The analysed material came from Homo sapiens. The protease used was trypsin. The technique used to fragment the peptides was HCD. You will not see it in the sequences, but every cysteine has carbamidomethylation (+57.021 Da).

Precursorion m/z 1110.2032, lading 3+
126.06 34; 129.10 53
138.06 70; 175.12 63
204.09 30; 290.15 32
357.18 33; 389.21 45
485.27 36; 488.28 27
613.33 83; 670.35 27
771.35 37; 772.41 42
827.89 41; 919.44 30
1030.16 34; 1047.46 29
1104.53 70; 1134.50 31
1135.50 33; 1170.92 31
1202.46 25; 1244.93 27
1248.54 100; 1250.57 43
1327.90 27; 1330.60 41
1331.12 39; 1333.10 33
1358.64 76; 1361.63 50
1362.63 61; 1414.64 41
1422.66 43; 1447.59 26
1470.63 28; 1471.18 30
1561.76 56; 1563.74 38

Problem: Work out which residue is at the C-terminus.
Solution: R, arginine.

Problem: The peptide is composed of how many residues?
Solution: The peptide is 30 residues long.

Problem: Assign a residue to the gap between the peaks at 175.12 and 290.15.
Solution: Gap 115.03: aspartate (D), residue mass 115.03.

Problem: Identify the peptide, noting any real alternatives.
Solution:
  GLADKQGPEECDAVALLSLINSCDHFVVDR	confident, 99%

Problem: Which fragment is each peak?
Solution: 175.12 y1, 290.15 y2, 389.21 y3, 488.28 y4, 772.41 y6, 1047.46 y8, 1134.50 y9, 1248.54 y10, 1361.63 y11, 1561.76 y13, 1358.64 y24^2, 1422.66 y25^2, 357.18 b4, 485.27 b5, 613.33 b6, 670.35 b7, 1470.63 b14, 771.35 b15^2, 827.89 b16^2, 919.44 b18-NH3^2, 1104.53 precursor-NH3^3, 1135.50 y9 M+1, 1362.63 y11 M+1

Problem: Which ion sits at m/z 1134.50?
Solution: Ion: y9. m/z: 1134.50. Corresponds to the last 9 residues (SCDHFVVDR), charge 1+.